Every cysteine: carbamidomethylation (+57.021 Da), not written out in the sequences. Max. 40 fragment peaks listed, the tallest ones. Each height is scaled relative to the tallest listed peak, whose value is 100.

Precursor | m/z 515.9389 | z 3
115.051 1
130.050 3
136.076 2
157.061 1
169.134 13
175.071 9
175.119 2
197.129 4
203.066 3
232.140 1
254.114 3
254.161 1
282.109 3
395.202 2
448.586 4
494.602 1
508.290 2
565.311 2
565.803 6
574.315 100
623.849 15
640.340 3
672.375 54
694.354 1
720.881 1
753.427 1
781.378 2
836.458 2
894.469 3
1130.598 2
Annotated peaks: y1 +R (175.119), y2 +G (232.140), y3 +Y (395.202), y4 +L (508.290), y6 +GE (694.354), y7 +S (781.378), y8 +L (894.469), y10^2+ +PR (574.315), y11^2+ +V (623.849), y12^2+ +P (672.375), y12^3+ (448.586), b2 +DS (203.066), y10-NH3 (1130.598), y10-H2O^2+ (565.311), y10-NH3^2+ (565.803), b3-H2O (282.109), a2 (175.071), internal PV-CO (169.134), internal PV (197.129), internal PR (254.161), internal PRLSGE (640.340), imm(Y) (136.076)
Top hit: DSPVPRLSGELYGR (prob. 0.99)
Chemical formula: C67H108N20O22 | Calculated mass: 1544.7947 Da | Precursor mass error: +0.1 ppm | Matched intensity: 94% | Backbone bonds with an ion: 10 of 13 | Source protein: Galactosylceramide sulfotransferase (GAL3ST1, Q99999) | Location: 283-296 | Protein's organism: Homo sapiens | Neutral mass: 1544.795 Da | Order not fixed by the main ion series: D1-S2, P5-R6, G9-E10

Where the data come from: Source species: Homo sapiens. Digestion was done with trypsin. Fragmentation by HCD.